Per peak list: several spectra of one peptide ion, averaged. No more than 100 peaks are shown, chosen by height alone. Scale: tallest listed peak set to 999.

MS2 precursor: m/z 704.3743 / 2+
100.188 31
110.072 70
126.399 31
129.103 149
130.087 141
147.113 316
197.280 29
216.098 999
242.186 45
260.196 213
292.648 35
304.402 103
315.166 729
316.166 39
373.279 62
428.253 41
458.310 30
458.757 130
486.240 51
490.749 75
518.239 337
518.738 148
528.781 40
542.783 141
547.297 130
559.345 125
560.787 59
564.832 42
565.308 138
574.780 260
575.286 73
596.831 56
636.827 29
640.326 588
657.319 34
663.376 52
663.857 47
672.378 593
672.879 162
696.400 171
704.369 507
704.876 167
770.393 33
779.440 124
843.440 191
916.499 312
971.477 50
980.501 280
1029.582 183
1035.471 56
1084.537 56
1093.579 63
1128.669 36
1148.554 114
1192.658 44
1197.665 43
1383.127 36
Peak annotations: y1 +K = 147.113, y2 +L = 260.196, y3 +L = 373.279, y5 +GE = 559.345, y6 +H = 696.400, y7 +M(ox) = 843.440, y8 +H = 980.501, y8²⁺ = 490.749, y9 +I = 1093.579, y9²⁺ = 547.297, y10 +V = 1192.658, y10²⁺ = 596.831, b2 +TN = 216.098, b3 +V = 315.166, b4 +I = 428.253, b5 +H = 565.308, b9 = 1035.471, b9²⁺ = 518.239, b10 +L = 1148.554, b10²⁺ = 574.780, y1-H2O = 129.103, y1-NH3 = 130.087, y2-H2O = 242.186, y7-CH4SO = 779.440, y8-CH4SO = 916.499, y8-CH4SO²⁺ = 458.757, y9-CH4SO = 1029.582, y10-CH4SO²⁺ = 564.832, b9-CH4SO = 971.477, prec-CH4SO²⁺ = 672.378, prec²⁺ = 704.369, immonium H = 110.072, b3 13C = 316.166, b9²⁺ 13C = 518.738, b10²⁺ 13C = 575.286, prec-CH4SO²⁺ 13C = 672.879, prec²⁺ 13C = 704.876
What it could be:
- TNVIHM(ox)HGELLK (confidence 99%)
Modified residues: oxidation on M6
Formula: C61H102N18O18S
Cleavages seen: 9 of 11
Source protein: NAD-dependent protein deacylase (cobB, P75960)
Residues: 141-152
Taxon: Escherichia coli
Order taken from the database: T1-N2, G8-E9

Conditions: The sample was prepared from Escherichia coli. The technique used to fragment the peptides was HCD.